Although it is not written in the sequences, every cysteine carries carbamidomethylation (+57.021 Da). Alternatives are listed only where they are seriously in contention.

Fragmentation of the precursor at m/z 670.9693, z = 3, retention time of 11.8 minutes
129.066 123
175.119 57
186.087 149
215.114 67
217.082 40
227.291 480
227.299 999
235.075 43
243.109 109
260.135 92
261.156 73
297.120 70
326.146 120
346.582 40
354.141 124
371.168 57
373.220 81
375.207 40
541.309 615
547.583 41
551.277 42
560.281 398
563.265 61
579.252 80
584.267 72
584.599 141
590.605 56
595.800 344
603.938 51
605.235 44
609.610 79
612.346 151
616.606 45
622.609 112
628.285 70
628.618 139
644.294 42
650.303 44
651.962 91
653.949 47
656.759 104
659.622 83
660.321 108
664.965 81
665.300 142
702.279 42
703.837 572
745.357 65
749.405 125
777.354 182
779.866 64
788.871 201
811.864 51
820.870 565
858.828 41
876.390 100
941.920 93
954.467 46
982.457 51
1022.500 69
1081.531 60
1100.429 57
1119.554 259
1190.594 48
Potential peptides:
1) GAGGQSM(ox)SEAPTGDHAPAPTR | near certain, 99%
Modifications: oxidation on M7; Chemical formula: C80H127N27O32S; Calculated monoisotopic mass: 2009.8861 Da; Cleavages seen: 16 of 20; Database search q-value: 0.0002; Species: Homo sapiens; Precursor neutral mass: 2009.886 Da; Residues the ladder does not order: T12-D14, P17-A18, P19-T20
Labelled peaks:
- 129.066: b2
- 175.119: y1
- 186.087: b3
- 215.114: a4
- 217.082: int(SE)
- 235.075: int(SM(ox))
- 243.109: b4
- 354.141: b5-NH3
- 371.168: b5
- 373.220: y3
- 375.207: y7++
- 541.309: y5
- 551.277: y11-H2O++
- 560.281: y11++
- 579.252: int(PTGDHA)
- 595.800: y12++
- 605.235: b7
- 612.346: y6
- 628.285: y19+++
- 628.618: y19+++ isotope
- 651.962: y20+++
- 660.321: y13++
- 664.965: precursor-H2O+++
- 665.300: precursor-NH3+++
- 703.837: y14++
- 745.357: y15-CH4SO++
- 749.405: y7
- 777.354: y15++
- 788.871: y16-CH4SO++
- 811.864: y16-H2O++
- 820.870: y16++
- 876.390: y17-NH3++
- 941.920: y19++
- 1022.500: y10
- 1119.554: y11
- 1190.594: y12

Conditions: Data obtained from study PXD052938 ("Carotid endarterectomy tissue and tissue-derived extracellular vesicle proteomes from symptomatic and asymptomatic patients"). Source species: Homo sapiens. The protease used was trypsin. Spectra from Orbitrap Exploris 480, fragmentation method HCD.